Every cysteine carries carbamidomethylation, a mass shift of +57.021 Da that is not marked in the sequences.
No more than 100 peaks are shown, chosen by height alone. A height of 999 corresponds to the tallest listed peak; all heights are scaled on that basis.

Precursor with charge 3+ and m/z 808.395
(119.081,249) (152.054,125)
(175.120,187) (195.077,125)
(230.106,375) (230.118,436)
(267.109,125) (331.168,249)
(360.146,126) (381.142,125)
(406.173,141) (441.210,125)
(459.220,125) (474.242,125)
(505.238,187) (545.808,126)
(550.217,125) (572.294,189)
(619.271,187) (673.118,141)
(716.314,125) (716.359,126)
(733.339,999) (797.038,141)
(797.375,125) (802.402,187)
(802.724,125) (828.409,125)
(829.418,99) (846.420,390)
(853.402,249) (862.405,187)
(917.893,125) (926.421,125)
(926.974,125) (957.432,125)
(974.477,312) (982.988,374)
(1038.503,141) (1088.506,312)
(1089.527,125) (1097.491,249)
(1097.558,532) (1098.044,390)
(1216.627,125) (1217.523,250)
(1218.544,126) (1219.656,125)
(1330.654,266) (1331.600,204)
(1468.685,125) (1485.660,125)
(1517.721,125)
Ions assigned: [(175.120, "y1"), (505.238, "y4"), (619.271, "y5"), (733.339, "y6"), (846.420, "y7"), (974.477, "y8"), (1088.506, "y9"), (1330.654, "y11"), (862.405, "y14^2"), (926.421, "y15^2"), (982.988, "y16^2"), (1097.558, "y18^2"), (230.118, "b2"), (331.168, "b3"), (459.220, "b4"), (572.294, "b5"), (828.409, "b7"), (957.432, "y8-NH3"), (853.402, "y14-H2O^2"), (1038.503, "y17-NH3^2"), (441.210, "b4-H2O"), (716.359, "b12-H2O^2"), (802.402, "precursor-H2O^3"), (802.724, "precursor-NH3^3"), (829.418, "b7+i")]
Leading candidate: TQTQLQQQHLENQINNN[Deamidated]SQR (50%); else TQTQLQQQHLENQINNNSQ[Deamidated]R (40%)
Organism: Escherichia coli | Precursor neutral mass: 2422.163 Da

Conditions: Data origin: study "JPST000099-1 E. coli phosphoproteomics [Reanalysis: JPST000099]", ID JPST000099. Source organism: Escherichia coli. enzyme=trypsin. MS/MS acquired on TripleTOF 5600.